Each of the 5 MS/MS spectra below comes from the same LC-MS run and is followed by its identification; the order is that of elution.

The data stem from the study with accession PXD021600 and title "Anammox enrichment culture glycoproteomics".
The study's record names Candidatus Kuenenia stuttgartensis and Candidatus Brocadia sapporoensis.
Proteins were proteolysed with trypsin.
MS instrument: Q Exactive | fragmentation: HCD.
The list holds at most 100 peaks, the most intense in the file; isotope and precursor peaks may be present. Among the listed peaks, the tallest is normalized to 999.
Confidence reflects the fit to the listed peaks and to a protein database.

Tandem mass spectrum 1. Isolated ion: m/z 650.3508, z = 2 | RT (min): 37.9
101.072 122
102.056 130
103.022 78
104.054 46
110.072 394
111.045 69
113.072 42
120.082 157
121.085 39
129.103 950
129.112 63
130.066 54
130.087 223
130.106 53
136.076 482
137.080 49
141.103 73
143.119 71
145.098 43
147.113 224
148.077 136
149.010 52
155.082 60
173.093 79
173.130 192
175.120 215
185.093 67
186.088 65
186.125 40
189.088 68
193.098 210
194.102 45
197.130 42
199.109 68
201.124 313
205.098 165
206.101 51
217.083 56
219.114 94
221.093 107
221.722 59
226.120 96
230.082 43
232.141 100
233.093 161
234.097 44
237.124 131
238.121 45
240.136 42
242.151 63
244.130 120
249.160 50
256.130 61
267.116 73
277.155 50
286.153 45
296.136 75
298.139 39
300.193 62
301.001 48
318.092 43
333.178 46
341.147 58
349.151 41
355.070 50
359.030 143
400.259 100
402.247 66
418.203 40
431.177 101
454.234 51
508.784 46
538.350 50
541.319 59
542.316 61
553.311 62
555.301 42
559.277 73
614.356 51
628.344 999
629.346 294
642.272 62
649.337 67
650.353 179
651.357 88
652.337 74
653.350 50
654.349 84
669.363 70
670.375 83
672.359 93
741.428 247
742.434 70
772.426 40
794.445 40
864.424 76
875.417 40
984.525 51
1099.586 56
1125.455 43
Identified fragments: 175.120: y1 +R | 402.247: y3 +NL | 628.344: y5 +PE | 741.428: y6 +I | 1099.586: y9 +DDK | 201.124: b2 +LS | 431.177: b4 +DD | 559.277: b5 +K | 672.359: b6 +I | 298.139: b3-18 | 654.349: b6-18 | 173.130: a2 | 650.353: precursor^2 | 318.092: int SDD | 341.147: int PEN | 454.234: int IPEN | 102.056: E immonium | 629.346: y5 M+1 | 742.434: y6 M+1
Candidate: LSDDKIPENLR
Confidence: confident
Runners-up: -
Modified residues: none | Elemental formula: C55H94N16O20 | Explained intensity: 30% | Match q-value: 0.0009

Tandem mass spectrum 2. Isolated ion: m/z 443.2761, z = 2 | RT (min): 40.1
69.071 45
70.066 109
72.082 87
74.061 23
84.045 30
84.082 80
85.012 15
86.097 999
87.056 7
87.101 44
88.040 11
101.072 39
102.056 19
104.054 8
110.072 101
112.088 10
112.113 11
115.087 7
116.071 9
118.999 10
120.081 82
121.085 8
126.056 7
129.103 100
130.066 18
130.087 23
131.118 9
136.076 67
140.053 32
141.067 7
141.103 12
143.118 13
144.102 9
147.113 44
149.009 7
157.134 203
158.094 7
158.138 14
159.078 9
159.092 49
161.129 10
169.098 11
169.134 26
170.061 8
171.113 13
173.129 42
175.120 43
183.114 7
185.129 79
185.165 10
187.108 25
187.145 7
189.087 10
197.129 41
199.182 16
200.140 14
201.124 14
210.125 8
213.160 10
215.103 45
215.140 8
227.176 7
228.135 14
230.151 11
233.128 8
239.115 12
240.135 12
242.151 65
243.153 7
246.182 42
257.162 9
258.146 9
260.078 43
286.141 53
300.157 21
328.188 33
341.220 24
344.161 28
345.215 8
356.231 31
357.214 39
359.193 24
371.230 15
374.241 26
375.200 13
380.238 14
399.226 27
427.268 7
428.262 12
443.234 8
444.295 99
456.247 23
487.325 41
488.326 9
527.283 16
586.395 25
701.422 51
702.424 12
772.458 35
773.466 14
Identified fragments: 147.113: y1 +K | 246.182: y2 +V | 374.241: y3 +Q | 487.325: y4 +L | 586.395: y5 +V | 701.422: y6 +D | 772.458: y7 +A | 185.129: b2 +IA | 300.157: b3 +D | 399.226: b4 +V | 129.103: y1-18 | 130.087: y1-17 | 356.231: y3-18 | 357.214: y3-17 | 157.134: a2 | 371.230: a4 | 185.165: int VL-28 | 187.108: int DV-28 | 200.140: int QV-28 | 213.160: int VL | 215.103: int DV | 228.135: int QV | 242.151: int LQ | 286.141: int ADV | 328.188: int DVL | 341.220: int VLQ | 456.247: int DVLQ | 72.082: V immonium | 84.045: Q-17 immonium | 84.082: K-17 immonium | 86.097: L/I immonium | 88.040: D immonium | 101.072: Q immonium | 87.101: L/I immonium M+1 | 158.138: a2 M+1 | 243.153: int LQ M+1 | 488.326: y4 M+1 | 702.424: y6 M+1 | 773.466: y7 M+1
Candidate: IADVLQVK
Confidence: confident
Runners-up: -
Modified residues: none | Elemental formula: C40H72N10O12 | Explained intensity: 65% | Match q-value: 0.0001

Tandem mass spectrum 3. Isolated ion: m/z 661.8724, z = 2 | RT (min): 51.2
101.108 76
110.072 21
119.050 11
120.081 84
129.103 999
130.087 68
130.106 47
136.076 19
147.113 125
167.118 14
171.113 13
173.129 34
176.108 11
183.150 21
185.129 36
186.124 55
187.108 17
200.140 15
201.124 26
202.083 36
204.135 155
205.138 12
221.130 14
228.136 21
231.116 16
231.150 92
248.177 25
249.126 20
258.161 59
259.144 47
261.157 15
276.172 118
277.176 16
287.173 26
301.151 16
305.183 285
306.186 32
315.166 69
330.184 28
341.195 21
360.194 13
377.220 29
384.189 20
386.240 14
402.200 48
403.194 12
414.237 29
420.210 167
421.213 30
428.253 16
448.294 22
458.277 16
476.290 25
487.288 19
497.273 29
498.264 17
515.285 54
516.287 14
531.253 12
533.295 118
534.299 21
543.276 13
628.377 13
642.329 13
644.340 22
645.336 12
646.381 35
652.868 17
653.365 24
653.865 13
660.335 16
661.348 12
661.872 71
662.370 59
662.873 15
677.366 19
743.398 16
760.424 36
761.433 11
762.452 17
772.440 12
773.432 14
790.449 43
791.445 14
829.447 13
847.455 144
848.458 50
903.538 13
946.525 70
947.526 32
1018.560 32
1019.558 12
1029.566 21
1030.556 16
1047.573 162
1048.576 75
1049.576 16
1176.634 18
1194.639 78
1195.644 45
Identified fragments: 147.113: y1 +K | 204.135: y2 +G | 305.183: y3 +T | 420.210: y4 +D | 533.295: y5 +I | 646.381: y6 +I | 760.424: y7 +N | 847.455: y8 +S | 946.525: y9 +V | 1047.573: y10 +T | 1194.639: y11 +F | 276.172: b2 +KF | 377.220: b3 +T | 476.290: b4 +V | 677.366: b6 +SN | 790.449: b7 +I | 903.538: b8 +I | 1018.560: b9 +D | 1176.634: b11 +TG | 129.103: y1-18 | 130.087: y1-17 | 186.124: y2-18 | 187.108: y2-17 | 287.173: y3-18 | 402.200: y4-18 | 515.285: y5-18 | 743.398: y7-17 | 829.447: y8-18 | 1029.566: y10-18 | 1030.556: y10-17 | 258.161: b2-18 | 259.144: b2-17 | 360.194: b3-17 | 458.277: b4-18 | 330.184: b6-18^2 | 772.440: b7-18 | 101.108: a1 | 248.177: a2 | 448.294: a4 | 762.452: a7 | 652.868: precursor-18^2 | 653.365: precursor-17^2 | 661.872: precursor^2 | 173.129: int TV-28 | 200.140: int NI-28 | 201.124: int TV | 202.083: int SN | 221.130: int FT-28 | 228.136: int NI | 231.116: int FT-18 | 249.126: int FT | 301.151: int VSN | 315.166: int SNI | 414.237: int VSNI | 428.253: int SNII | 120.081: F immonium | 130.106: y1-18 M+1 | 205.138: y2 M+1 | 277.176: b2 M+1 | 306.186: y3 M+1 | 421.213: y4 M+1 | 516.287: y5-18 M+1 | 534.299: y5 M+1 | 653.865: precursor-17^2 M+1 | 662.370: precursor^2 M+1 | 662.873: precursor^2 M+2 | 761.433: y7 M+1 | 848.458: y8 M+1 | 947.526: y9 M+1 | 1019.558: b9 M+1 | 1048.576: y10 M+1 | 1049.576: y10 M+2 | 1195.644: y11 M+1
Candidate: KFTVSNIIDTGK
Confidence: confident
Runners-up: -
Modified residues: none | Elemental formula: C59H99N15O19 | Explained intensity: 89% | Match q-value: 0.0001

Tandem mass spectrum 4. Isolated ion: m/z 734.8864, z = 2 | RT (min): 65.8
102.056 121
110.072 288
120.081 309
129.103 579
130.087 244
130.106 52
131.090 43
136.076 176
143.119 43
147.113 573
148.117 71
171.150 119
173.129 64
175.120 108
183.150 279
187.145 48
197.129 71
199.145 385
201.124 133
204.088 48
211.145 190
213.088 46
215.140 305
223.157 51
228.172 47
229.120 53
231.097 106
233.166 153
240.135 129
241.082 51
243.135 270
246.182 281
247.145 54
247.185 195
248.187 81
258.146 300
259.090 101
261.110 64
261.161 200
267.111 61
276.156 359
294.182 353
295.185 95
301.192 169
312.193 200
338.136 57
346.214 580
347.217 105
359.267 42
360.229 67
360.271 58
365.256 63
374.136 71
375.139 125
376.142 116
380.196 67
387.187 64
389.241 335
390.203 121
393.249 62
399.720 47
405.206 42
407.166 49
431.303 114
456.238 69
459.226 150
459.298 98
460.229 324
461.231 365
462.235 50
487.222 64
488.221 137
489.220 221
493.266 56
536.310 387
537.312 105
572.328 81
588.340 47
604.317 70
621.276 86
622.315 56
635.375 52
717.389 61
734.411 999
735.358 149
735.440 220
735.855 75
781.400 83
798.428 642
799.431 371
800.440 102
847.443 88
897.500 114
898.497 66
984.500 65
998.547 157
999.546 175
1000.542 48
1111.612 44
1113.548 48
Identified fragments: 147.113: y1 +K | 276.156: y2 +E | 621.276: y5 +TDE | 847.443: y7 +IL | 984.500: y8 +H | 1113.548: y9 +E | 243.135: b2 +EL | 129.103: y1-18 | 130.087: y1-17 | 258.146: y2-18 | 387.187: y3-18 | 604.317: b5-18 | 717.389: b6-18 | 102.056: a1 | 215.140: a2 | 380.196: int LEH | 110.072: H immonium | 130.106: y1-18 M+1 | 131.090: y1-17 M+1 | 148.117: y1 M+1
Candidate: ELLEHILTDEEK
Confidence: confident
Runners-up: -
Modified residues: none | Elemental formula: C64H105N15O24 | Explained intensity: 24% | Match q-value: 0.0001

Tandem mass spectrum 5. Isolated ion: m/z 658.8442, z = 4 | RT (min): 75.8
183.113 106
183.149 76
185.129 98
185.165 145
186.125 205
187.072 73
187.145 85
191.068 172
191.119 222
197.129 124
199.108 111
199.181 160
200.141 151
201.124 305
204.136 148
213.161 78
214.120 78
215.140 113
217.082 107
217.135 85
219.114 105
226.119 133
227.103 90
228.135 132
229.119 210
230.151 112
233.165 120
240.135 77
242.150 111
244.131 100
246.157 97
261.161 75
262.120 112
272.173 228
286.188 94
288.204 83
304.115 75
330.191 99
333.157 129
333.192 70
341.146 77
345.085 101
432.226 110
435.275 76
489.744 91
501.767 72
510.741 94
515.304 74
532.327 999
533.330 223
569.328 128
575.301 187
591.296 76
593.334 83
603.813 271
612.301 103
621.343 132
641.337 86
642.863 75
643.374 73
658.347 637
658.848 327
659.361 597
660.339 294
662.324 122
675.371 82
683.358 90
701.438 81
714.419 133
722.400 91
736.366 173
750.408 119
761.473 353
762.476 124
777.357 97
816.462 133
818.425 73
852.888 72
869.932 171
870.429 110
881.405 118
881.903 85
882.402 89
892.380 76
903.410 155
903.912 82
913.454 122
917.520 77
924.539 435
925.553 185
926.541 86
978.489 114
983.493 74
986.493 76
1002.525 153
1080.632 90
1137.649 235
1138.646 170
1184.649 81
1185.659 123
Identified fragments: 288.204: y2 +LR | 435.275: y3 +F | 532.327: y4 +P | 761.473: y6 +TK | 924.539: y7 +Y | 1080.632: y9 +GV | 1137.649: y10 +G | 569.328: y10^2 | 642.863: y11^2 +F | 750.408: y14^2 +GSA | 662.324: b6 | 777.357: b7 +D | 510.741: b9^2 +KD | 515.304: y4-17 | 199.108: b2-17 | 658.848: precursor^4 | 214.120: int GGV | 262.120: int FGG | 304.115: int SSE | 333.157: int AFGG | 533.330: y4 M+1 | 762.476: y6 M+1 | 1138.646: y10 M+1
Candidate: KSSEMVDKDLGSAFGGVYTKPFLR
Confidence: confident
Runners-up: -
Modified residues: none | Elemental formula: C118H186N30O36S | Explained intensity: 30% | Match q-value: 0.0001